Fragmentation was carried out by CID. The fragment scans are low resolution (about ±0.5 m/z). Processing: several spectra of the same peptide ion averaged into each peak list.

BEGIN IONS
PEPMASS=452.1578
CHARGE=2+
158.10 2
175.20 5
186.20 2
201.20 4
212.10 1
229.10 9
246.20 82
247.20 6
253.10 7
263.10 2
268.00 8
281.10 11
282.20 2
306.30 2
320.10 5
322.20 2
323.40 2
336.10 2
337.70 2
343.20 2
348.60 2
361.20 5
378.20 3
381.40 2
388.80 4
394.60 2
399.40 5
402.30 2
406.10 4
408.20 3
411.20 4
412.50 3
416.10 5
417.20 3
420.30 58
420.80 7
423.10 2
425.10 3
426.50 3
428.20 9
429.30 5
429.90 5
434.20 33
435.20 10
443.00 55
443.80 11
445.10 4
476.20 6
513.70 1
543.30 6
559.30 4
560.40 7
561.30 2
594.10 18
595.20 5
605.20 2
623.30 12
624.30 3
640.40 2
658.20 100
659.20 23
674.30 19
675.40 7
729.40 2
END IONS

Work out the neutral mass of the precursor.
902.301 Da = 2 × (m/z − 1.00728).

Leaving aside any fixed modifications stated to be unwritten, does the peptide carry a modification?
Yes, this peptide carries cyclised carbamidomethylation on C1 and oxidation on M3.

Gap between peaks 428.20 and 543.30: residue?
Observed 115.10, residue mass 115.03, matched to aspartate (D).

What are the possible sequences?
C[Pyro-carbamidomethyl]HM[Oxidation]DDAR
Certainty: high

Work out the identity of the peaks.
y1 (175.20), y2-NH3 (229.10), y2 (246.20), a2 (253.10), b2 (281.10), y3-H2O (343.20), y3 (361.20), b3 (428.20), prec-H2O++ (443.00), y4 (476.20), b4 (543.30), y5 (623.30), y5 isotope (624.30), b5 (658.20), b5 isotope (659.20)

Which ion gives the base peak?
The signal at m/z 658.20 corresponds to b5, namely the first 5 residues (CHMDD), charge 1+.

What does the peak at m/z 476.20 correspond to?
That peak, m/z 476.20, is y4: the last 4 residues (DDAR), charge 1+.

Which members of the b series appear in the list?
b2, b3, b4 and b5.

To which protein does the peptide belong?
Homocitrate synthase, mitochondrial (lys4, Q9Y823), residues 106 to 112.